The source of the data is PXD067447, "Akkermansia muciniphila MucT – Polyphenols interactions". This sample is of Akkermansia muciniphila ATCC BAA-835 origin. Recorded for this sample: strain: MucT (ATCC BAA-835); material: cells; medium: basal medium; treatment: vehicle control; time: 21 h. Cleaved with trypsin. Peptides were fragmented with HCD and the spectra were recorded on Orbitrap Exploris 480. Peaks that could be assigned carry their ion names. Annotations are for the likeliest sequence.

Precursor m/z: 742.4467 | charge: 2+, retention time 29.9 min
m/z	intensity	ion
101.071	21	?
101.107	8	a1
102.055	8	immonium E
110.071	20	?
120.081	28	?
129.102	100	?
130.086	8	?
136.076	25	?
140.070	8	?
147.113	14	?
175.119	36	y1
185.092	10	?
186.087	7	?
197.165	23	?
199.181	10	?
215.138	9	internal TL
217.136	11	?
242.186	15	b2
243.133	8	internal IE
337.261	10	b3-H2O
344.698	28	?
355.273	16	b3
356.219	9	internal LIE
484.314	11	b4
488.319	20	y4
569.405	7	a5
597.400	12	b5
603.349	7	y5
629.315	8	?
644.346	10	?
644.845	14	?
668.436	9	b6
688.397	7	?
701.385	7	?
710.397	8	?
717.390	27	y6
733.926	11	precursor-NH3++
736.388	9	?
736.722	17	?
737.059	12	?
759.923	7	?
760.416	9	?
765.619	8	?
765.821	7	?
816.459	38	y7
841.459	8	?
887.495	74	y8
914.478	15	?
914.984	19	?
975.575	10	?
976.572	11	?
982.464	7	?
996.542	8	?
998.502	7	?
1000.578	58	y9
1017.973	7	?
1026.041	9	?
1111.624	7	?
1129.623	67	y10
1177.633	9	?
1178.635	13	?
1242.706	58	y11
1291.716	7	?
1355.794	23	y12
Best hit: KLIELAVNDVTLR
ID confidence: 99%
Formula: C66H118N18O20
Calculated mass: 1482.8770 Da
Precursor mass error: +1.3 ppm
Intensity explained: 49%
Bond coverage: 10 of 12
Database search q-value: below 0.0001